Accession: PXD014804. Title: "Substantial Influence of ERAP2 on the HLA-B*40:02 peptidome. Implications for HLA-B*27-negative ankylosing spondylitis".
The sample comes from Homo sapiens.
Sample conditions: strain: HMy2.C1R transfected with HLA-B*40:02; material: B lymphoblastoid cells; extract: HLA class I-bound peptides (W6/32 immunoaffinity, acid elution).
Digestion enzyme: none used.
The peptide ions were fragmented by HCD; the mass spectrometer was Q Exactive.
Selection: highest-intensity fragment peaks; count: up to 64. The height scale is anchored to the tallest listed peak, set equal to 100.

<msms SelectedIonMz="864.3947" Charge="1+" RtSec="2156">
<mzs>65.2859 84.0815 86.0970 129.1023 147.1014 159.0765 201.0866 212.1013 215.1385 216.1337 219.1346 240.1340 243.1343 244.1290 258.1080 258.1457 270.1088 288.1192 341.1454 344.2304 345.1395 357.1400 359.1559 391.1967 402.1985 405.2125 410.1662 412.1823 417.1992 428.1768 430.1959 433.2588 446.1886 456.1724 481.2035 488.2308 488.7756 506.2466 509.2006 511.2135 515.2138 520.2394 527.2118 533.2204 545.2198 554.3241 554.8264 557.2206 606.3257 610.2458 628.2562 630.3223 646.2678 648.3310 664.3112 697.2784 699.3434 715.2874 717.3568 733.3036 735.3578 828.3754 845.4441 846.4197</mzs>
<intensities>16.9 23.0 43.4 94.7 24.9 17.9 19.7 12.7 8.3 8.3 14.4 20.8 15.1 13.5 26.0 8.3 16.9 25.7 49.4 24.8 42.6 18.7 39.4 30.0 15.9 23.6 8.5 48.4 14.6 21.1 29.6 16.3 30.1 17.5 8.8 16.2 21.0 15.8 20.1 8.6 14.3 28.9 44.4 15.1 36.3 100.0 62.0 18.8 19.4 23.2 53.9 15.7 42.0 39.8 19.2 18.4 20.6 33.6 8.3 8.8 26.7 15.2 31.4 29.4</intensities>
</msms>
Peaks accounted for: [(219.1346, "y2 +SL"), (506.2466, "y5 +ADT"), (664.3112, "y7 +GT"), (201.0866, "b2 +AE"), (258.1080, "b3 +G"), (359.1559, "b4 +T"), (430.1959, "b5 +A"), (545.2198, "b6 +D"), (646.2678, "b7 +T"), (733.3036, "b8 +S"), (417.1992, "y4-H2O"), (488.2308, "y5-H2O"), (341.1454, "b4-H2O"), (412.1823, "b5-H2O"), (527.2118, "b6-H2O"), (628.2562, "b7-H2O"), (715.2874, "b8-H2O"), (402.1985, "a5"), (270.1088, "internal-EGT-H2O"), (288.1192, "internal-EGT"), (345.1395, "internal-GTAD"), (86.0970, "imm(L/I)")]
Best candidate: AEGTADTSL (99%)
Mods: none
Formula: C34H57N9O17
Mass error: +0.2 ppm
Intensity explained: 40%
Bond coverage: 7 of 8
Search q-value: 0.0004
Protein: F-box only protein 46 (FBXO46, Q6PJ61)
Observed mass: 863.387 Da
Residues whose order the peaks leave open: A1-E2